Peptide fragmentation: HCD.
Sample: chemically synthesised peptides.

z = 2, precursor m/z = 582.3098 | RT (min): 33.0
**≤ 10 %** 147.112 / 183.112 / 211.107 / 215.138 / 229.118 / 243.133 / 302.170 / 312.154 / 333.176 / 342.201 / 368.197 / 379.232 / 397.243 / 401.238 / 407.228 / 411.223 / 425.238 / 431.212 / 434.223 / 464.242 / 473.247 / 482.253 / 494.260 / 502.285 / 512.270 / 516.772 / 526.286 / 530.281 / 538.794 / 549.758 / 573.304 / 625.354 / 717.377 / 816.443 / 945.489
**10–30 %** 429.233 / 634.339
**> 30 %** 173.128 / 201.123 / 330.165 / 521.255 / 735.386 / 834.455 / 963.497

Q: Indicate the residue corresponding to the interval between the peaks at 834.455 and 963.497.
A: Observed 129.042, residue mass 129.043, matched to glutamate (E).

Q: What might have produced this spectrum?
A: SLEVTISTGEK (confident)

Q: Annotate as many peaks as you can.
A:
147.112 y1
173.128 a2
183.112 b2-H2O
201.123 b2
211.107 int(EV-H2O)
215.138 int(TI)
229.118 int(EV)
243.133 int(LE)
302.170 a3
312.154 b3-H2O
330.165 b3
333.176 y3
342.201 int(LEV)
368.197 y7++
401.238 a4
411.223 b4-H2O
429.233 b4
434.223 y4
473.247 y9-H2O++
482.253 y9++
502.285 a5
512.270 b5-H2O
521.255 y5
530.281 b5
538.794 y10++
573.304 p-H2O++
625.354 b6-H2O
634.339 y6
717.377 y7-H2O
735.386 y7
816.443 y8-H2O
834.455 y8
945.489 y9-H2O
963.497 y9